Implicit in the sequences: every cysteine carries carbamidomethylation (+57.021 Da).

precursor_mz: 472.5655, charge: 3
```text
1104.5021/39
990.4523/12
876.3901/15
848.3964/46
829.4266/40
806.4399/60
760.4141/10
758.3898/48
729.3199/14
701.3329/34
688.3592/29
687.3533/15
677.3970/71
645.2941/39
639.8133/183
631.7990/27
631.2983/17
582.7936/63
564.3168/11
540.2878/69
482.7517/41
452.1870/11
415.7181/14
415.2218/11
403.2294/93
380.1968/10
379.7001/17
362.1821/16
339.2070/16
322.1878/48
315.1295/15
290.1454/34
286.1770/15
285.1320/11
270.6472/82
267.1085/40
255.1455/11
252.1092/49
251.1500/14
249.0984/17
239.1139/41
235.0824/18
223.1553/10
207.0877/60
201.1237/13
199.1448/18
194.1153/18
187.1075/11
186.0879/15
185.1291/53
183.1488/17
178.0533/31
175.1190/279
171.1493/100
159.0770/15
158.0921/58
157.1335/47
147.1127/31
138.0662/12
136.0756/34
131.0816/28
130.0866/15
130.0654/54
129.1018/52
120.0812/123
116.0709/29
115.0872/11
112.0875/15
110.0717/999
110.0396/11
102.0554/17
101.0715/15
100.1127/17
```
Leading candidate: none found
Neutral mass: 1414.675 Da

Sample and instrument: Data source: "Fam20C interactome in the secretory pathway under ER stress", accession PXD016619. This one is from Homo sapiens. Recorded for this sample: strain: HepG2; material: cells; genotype: FLAG-tagged Fam20C overexpression; extract: anti-FLAG immunoprecipitation, in-gel digest. Protein cleavage by trypsin. Acquired on Q Exactive with HCD.